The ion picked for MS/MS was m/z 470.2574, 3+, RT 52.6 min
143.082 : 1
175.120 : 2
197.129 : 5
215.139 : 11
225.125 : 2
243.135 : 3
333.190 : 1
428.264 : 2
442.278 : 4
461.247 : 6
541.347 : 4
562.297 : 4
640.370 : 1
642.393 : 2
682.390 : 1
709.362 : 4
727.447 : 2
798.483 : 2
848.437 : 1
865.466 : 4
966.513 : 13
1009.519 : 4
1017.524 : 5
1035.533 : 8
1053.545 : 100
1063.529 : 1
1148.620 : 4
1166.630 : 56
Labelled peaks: y1+ +R = 175.12, y3+ +TG = 333.19, y5+ +GA = 461.25, y6+ +T = 562.30, y7+ +F = 709.36, y8+ +R = 865.47, y9+ +T = 966.51, y10+ +S = 1053.55, y11+ +I = 1166.63, b2+ +EL = 243.14, y8-NH3+ = 848.44, y10-H2O+ = 1035.53, y11-H2O+ = 1148.62, b2-H2O+ = 225.13, b6-H2O+ = 682.39, a2+ = 215.14
Likeliest peptide: ELISTRFTGATGR
Match confidence: high, 99%
Formula: C60H101N19O20; Mass error: +2.4 ppm; Bond coverage: 9 of 12; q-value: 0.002; Source protein: Protein yippee-like 5 (YPEL5, P62699); Location: 29-41; Order taken from the database: E1-L2, G9-A10, T11-G12

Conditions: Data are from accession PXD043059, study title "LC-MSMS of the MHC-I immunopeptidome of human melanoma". The sample was obtained from Homo sapiens. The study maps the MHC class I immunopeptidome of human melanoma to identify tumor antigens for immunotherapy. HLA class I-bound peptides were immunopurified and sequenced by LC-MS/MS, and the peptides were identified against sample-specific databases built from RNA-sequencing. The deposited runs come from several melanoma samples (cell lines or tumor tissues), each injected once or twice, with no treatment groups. Conditions of this sample: extract: MHC class I immunoprecipitated peptides. No protease was added before measurement. The instrument was orbitrap.